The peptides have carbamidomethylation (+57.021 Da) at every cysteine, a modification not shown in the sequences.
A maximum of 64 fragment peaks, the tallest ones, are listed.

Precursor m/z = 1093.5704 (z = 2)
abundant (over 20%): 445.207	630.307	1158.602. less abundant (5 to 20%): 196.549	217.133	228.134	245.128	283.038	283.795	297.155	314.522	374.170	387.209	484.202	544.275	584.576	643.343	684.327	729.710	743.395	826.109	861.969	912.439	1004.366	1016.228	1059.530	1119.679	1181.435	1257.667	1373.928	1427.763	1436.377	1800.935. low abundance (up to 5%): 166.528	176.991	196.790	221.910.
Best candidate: INSAPFEAVVVTNTIPQEEK [90%]
Molecular formula: C97H156N24O33; Error: -0.2 ppm; Cleavages seen: 8 of 19; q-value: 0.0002; Protein match: ribose-phosphate diphosphokinase (LOC115577330, A0A671XCG2); Position in protein: 261-280; Taxon: Sparus aurata; Neutral mass: 2185.126 Da
Peak labels: 217.133 PF-CO internal, 228.134 b2, 245.128 PF internal, 297.155 b3-H2O, 374.170 PFE internal, 445.207 APFE internal, 484.202 PQEE internal, 544.275 PFEAV internal, 630.307 y5, 643.343 PFEAVV internal, 743.395 y6, 912.439 b9-NH3, 1059.530 y9, 1158.602 y10, 1257.667 y11, 1427.763 y13, 1800.935 y16

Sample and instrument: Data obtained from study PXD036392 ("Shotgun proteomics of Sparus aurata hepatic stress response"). The sample was obtained from Sparus aurata. Enzymatic digestion was performed using trypsin. Spectra from Q Exactive.